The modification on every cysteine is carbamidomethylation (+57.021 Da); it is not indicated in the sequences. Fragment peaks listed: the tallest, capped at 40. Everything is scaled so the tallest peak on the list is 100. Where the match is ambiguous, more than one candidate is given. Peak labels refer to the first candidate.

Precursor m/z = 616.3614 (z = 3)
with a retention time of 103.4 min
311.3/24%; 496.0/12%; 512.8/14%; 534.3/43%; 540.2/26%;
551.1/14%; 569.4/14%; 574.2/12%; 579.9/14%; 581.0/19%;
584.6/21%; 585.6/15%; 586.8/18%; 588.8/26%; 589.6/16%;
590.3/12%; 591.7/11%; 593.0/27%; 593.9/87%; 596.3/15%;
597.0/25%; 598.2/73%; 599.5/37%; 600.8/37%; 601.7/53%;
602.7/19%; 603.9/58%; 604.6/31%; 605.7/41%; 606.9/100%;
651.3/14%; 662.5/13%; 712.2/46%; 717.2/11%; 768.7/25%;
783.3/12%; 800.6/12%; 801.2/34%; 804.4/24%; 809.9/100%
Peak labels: y(3) 311.3, y(6) 651.3, y(16) 2+ 809.9, b(8) 783.3, b(14) 2+ 712.2, b(16) 2+ 804.4
Top hit: VEPAVSSIVNSIQVLASK(+6)
How sure: 0.30
Could also be: something else - 0.70
Neutral mass: 1846.062 Da

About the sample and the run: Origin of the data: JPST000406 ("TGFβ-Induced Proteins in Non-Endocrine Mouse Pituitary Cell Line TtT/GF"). The sample was taken from Mus musculus. Proteolysis: trypsin. For these measurements the instrument was LTQ Orbitrap. Fragment m/z values are accurate only to about 0.5.